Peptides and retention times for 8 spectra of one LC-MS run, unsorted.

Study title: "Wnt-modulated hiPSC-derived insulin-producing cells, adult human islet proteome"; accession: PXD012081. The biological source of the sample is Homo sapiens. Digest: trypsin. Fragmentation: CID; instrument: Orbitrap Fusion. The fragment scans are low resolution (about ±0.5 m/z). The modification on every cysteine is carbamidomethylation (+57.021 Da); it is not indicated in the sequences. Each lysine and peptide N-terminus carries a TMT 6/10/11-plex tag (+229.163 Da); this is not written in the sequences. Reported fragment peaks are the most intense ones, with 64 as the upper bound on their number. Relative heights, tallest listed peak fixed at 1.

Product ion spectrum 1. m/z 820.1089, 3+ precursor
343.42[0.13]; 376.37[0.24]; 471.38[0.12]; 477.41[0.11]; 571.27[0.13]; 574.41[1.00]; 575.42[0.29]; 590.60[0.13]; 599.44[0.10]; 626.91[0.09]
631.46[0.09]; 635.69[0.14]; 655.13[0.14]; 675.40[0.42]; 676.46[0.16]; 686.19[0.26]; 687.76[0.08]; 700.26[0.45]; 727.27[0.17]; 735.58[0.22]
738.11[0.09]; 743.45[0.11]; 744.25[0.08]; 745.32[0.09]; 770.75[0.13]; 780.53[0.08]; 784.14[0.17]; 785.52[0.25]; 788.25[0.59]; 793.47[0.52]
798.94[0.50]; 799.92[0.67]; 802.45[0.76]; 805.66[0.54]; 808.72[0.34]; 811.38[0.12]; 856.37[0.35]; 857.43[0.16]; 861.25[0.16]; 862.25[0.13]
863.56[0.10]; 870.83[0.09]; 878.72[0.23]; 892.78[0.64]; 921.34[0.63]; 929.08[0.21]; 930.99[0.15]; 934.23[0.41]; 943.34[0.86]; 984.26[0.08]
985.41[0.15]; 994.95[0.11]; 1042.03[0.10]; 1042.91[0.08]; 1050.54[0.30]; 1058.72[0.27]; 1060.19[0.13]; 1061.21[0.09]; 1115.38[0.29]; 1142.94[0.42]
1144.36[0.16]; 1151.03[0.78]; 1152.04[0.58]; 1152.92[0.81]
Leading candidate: LQQQEQREEAQWTPTK, probability 99%
Fragment annotation:
m/z 343.42: b1
m/z 376.37: y1
m/z 471.38: b2
m/z 477.41: y2
m/z 571.27: a3 or b7(2+)
m/z 574.41: y3
m/z 575.42: y3 M+1
m/z 599.44: b3
m/z 635.69: b8(2+)
m/z 675.40: y4
m/z 676.46: y4 M+1
m/z 700.26: b9(2+)
m/z 727.27: b4
m/z 735.58: b10(2+)
m/z 738.11: y10(2+)
m/z 856.37: b5
m/z 857.43: b5 M+1
m/z 892.78: b12(2+)
m/z 943.34: b13(2+)
m/z 984.26: b6
m/z 994.95: y14(2+)
m/z 1042.03: b15(2+)
m/z 1058.72: y15(2+)
Retention time: 52.4 min

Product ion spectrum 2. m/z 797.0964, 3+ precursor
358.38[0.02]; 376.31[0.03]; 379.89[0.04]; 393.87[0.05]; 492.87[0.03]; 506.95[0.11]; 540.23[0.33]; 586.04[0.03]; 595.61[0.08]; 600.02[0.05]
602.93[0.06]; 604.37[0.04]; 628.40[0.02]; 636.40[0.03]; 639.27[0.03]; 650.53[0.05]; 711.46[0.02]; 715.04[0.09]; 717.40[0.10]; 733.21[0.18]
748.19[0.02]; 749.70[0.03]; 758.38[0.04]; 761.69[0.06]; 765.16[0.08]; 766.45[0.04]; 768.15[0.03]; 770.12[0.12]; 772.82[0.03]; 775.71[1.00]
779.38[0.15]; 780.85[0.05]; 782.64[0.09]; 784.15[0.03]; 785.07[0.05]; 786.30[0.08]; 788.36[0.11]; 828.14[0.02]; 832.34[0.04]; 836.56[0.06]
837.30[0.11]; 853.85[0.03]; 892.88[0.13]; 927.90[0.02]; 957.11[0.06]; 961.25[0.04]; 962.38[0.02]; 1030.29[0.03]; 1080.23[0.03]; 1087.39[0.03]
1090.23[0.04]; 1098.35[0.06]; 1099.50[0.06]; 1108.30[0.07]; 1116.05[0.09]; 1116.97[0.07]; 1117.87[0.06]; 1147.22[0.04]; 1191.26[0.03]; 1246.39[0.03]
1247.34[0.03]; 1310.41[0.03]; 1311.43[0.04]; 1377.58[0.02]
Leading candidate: KQAPEWTEEDLSQLTR, probability 99%
Fragment annotation:
m/z 506.95: b5(2+)
m/z 604.37: y5
m/z 715.04: b8(2+)
m/z 717.40: y6
m/z 758.38: a3
m/z 770.12: b9-18(2+)
m/z 779.38: b9(2+)
m/z 786.30: b3
m/z 832.34: y7
m/z 837.30: b10(2+)
m/z 892.88: y15-18(2+)
m/z 961.25: y8
m/z 962.38: y8 M+1
m/z 1090.23: y9
m/z 1377.58: y11
Retention time: 94.3 min

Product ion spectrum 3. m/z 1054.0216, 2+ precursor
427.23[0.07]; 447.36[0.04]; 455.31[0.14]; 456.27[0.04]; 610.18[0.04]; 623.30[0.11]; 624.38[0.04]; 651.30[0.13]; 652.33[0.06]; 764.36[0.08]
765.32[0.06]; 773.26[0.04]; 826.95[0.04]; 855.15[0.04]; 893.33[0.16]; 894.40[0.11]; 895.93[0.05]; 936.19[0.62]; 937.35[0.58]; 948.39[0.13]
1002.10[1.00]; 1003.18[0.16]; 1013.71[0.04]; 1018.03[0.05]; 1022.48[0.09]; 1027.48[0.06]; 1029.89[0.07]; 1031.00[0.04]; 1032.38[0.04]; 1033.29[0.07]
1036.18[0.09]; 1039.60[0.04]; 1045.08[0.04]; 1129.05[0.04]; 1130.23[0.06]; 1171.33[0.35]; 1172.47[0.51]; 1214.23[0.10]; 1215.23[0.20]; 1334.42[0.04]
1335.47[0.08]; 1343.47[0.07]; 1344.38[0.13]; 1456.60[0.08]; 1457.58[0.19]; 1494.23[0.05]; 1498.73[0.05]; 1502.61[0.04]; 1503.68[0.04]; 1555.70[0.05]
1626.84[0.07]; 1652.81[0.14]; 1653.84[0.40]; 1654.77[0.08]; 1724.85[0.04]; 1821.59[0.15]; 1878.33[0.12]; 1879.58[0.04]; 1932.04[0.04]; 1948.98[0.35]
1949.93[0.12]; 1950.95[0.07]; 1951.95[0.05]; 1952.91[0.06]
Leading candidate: GPAPVLEYDYYGAYGSR, probability 99%
Fragment annotation:
m/z 427.23: a3
m/z 455.31: b3
m/z 456.27: b3 M+1
m/z 610.18: y6
m/z 623.30: a5
m/z 651.30: b5
m/z 652.33: b5 M+1
m/z 764.36: b6
m/z 773.26: y7
m/z 826.95: y14(2+)
m/z 893.33: b7
m/z 894.40: b7 M+1
m/z 936.19: y8
m/z 1033.29: y9-18
m/z 1045.08: p-18(2+)
m/z 1171.33: b9
m/z 1214.23: y10
m/z 1334.42: b10
m/z 1343.47: y11
m/z 1456.60: y12
m/z 1555.70: y13
m/z 1652.81: y14
Retention time: 100.3 min

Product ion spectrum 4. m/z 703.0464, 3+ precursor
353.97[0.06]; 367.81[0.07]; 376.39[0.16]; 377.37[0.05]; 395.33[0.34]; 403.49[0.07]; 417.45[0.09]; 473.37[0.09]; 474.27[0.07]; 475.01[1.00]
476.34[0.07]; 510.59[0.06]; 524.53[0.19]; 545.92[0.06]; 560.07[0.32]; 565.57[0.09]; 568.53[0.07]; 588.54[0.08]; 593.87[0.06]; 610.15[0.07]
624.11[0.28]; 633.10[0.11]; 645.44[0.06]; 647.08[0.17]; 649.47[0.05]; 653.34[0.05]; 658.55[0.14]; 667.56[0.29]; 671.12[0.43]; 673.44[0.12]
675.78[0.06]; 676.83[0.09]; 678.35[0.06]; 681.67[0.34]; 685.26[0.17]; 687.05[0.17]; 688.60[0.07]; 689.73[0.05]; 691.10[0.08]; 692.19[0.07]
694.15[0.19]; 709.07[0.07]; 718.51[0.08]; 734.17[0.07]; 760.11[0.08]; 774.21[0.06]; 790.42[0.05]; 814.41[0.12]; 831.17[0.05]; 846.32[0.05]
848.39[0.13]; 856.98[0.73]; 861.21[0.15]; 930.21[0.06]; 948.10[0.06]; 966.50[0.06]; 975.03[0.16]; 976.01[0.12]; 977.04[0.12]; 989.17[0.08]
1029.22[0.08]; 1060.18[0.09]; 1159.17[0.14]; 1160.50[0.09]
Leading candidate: KFVDVAQSTYDYGR, probability 99%
Fragment annotation:
m/z 367.81: b2(2+)
m/z 395.33: y3
m/z 417.45: b3(2+)
m/z 475.01: b4(2+)
m/z 524.53: b5(2+)
m/z 560.07: b6(2+)
m/z 624.11: b7(2+)
m/z 658.55: b8-18(2+)
m/z 667.56: b8(2+)
m/z 687.05: y12(2+)
m/z 774.21: y6
m/z 856.98: b11(2+)
m/z 861.21: y7
m/z 989.17: y8
m/z 1060.18: y9
m/z 1159.17: y10
Retention time: 70.8 min

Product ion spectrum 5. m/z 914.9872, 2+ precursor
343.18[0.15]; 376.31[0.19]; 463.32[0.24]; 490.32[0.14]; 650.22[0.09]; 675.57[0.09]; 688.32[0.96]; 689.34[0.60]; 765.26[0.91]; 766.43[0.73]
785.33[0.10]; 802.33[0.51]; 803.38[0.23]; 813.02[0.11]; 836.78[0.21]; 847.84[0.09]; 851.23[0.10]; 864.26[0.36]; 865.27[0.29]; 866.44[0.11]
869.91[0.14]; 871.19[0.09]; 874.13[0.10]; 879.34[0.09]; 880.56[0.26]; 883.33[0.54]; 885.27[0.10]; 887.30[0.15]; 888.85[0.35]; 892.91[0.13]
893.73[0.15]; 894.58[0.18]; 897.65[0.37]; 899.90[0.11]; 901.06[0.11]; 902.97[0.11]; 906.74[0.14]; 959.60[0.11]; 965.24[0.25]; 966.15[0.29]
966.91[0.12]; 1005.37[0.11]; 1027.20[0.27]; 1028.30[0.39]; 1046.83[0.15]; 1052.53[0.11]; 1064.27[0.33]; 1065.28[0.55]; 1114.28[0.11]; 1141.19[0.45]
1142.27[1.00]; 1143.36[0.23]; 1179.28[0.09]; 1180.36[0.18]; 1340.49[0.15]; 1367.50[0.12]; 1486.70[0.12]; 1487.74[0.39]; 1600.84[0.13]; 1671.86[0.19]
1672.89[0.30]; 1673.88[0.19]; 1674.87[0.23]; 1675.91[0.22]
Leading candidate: LFCDVYNPQSK, probability 99%
Fragment annotation:
m/z 343.18: b1
m/z 376.31: y1
m/z 463.32: y2
m/z 490.32: b2
m/z 650.22: b3
m/z 688.32: y4
m/z 765.26: b4
m/z 785.33: y5-17
m/z 802.33: y5
m/z 803.38: y5 M+1
m/z 864.26: b5
m/z 965.24: y6
m/z 1027.20: b6
m/z 1064.27: y7
m/z 1141.19: b7
m/z 1179.28: y8
m/z 1486.70: y10
Retention time: 97.3 min

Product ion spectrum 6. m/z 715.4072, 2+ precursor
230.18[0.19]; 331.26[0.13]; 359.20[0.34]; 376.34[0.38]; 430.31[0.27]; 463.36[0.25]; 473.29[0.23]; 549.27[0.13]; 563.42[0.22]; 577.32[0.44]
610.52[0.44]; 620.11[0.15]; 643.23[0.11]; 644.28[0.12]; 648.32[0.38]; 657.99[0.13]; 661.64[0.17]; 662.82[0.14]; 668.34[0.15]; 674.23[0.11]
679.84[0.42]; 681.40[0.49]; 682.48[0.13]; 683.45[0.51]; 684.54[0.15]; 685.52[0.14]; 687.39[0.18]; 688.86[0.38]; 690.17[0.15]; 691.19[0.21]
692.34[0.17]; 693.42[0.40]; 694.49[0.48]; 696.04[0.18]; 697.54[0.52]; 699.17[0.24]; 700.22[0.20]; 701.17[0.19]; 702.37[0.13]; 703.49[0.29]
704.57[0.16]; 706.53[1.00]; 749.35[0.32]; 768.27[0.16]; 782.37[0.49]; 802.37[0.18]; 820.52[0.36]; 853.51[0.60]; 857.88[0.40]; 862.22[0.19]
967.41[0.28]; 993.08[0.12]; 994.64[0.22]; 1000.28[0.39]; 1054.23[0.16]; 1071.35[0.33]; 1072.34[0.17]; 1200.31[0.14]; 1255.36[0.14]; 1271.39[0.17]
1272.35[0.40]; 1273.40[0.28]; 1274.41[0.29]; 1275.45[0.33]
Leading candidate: EAFATAFSK, probability 99%
Fragment annotation:
m/z 331.26: a1
m/z 359.20: b1
m/z 376.34: y1
m/z 430.31: b2
m/z 463.36: y2
m/z 549.27: a3
m/z 577.32: b3
m/z 610.52: y3
m/z 648.32: b4
m/z 681.40: y4
m/z 682.48: y4 M+1
m/z 706.53: p-18(2+)
m/z 749.35: b5
m/z 782.37: y5
m/z 802.37: b6-18
m/z 820.52: b6
m/z 853.51: y6
m/z 967.41: b7
m/z 1000.28: y7
m/z 1071.35: y8
m/z 1072.34: y8 M+1
Retention time: 77.8 min

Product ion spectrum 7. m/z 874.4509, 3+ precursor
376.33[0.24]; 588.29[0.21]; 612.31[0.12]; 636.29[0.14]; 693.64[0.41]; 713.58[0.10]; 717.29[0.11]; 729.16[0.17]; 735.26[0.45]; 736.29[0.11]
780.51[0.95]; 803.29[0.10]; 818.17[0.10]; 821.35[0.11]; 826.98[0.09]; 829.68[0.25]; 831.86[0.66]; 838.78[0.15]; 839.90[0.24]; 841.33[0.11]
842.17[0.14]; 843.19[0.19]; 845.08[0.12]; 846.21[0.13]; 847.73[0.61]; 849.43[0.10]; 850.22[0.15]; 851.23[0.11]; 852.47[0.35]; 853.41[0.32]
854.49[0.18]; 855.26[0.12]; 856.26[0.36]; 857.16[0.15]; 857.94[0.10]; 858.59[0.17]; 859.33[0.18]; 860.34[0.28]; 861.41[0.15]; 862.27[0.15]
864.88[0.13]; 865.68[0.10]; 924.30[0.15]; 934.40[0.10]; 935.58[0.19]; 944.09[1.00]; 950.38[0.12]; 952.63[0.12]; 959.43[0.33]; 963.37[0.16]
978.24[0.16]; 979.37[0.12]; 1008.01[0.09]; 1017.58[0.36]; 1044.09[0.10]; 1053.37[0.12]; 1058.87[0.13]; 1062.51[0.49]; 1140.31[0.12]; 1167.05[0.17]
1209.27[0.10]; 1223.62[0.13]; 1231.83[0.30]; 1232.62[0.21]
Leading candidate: NEDELELRESDVIDVMEK, probability 99%
Fragment annotation:
m/z 376.33: y1
m/z 588.29: b3
m/z 636.29: y3
m/z 735.26: y4
m/z 736.29: y4 M+1
m/z 780.51: b11(2+)
m/z 831.86: y12(2+)
m/z 944.09: b14(2+)
m/z 959.43: b6
m/z 963.37: y6
m/z 1017.58: y15(2+)
m/z 1058.87: b16(2+)
m/z 1062.51: y7
Retention time: 143.7 min

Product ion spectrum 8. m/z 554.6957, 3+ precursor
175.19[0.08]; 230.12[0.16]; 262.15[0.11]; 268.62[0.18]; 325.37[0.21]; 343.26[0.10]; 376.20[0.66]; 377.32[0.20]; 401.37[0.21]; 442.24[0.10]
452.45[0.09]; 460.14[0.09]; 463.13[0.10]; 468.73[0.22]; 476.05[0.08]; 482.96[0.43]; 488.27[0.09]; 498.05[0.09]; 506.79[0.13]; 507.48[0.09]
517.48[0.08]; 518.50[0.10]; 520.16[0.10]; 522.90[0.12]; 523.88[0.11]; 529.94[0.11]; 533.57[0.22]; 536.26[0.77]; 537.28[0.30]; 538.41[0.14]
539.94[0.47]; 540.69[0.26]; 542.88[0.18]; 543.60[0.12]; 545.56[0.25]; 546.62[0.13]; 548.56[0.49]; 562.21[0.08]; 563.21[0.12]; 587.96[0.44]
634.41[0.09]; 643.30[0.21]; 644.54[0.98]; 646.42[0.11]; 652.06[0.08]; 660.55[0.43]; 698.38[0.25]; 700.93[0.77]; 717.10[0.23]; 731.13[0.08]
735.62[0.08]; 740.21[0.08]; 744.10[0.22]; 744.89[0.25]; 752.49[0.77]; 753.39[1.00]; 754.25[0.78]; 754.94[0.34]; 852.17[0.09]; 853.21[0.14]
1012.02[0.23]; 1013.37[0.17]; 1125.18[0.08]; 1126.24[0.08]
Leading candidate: ITKYPLLISR, probability 99%
Fragment annotation:
m/z 175.19: y1
m/z 262.15: y2
m/z 343.26: b1
m/z 482.96: b4(2+)
m/z 488.27: y4
m/z 587.96: b6(2+)
m/z 644.54: b7(2+)
m/z 660.55: y9(2+)
m/z 698.38: y6
m/z 700.93: b8(2+)
m/z 735.62: b9-18(2+)
m/z 744.89: b9(2+)
Retention time: 96.1 min